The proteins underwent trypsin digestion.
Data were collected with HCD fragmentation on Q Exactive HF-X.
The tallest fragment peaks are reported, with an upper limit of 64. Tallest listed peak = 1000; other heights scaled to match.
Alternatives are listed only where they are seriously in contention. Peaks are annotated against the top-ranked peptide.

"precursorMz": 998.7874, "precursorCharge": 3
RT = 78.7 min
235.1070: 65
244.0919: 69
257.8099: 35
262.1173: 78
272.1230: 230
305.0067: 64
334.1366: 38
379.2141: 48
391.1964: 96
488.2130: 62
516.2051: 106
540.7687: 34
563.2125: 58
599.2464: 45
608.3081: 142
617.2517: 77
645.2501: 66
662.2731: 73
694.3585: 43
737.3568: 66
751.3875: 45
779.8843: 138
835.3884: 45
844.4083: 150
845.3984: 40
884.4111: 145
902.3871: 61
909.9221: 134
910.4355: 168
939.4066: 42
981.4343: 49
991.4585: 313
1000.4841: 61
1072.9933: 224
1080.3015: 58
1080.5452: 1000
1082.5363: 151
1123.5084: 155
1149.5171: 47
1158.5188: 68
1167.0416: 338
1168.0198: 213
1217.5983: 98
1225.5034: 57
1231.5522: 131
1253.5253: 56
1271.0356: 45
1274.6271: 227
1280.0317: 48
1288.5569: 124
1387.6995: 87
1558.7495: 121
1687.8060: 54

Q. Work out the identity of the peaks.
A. y9+ (1080.5452), y20++ (1167.0416), y17++ (991.4585), b3+ (272.1230), y11+ (1274.6271), y18++ (1072.9933), y19++ (1123.5084), y15++ (844.4083), y7+ (884.4111), y5+ (608.3081), y14++ (779.8843), y16++ (909.9221), y21++ (1231.5522), y22++ (1288.5569), y14+ (1558.7495), b5-NH3+ (516.2051), y10+ (1217.5983), y12+ (1387.6995), internal-FN (262.1173), b6+ (662.2731), internal-NE (244.0919), y20-NH3++ (1158.5188), b6-NH3+ (645.2501), y6+ (737.3568), y15+ (1687.8060), y3+ (379.2141), y15-H2O++ (835.3884), y13++ (751.3875), y12++ (694.3585), y9++ (540.7687)

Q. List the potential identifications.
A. VGDFNESTYYMEGNLGHPVFETQFGR
Probability correct: 99%

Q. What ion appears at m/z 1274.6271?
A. m/z 1274.6271 represents y11+, namely the last 11 residues (GHPVFETQFGR), charge 1+.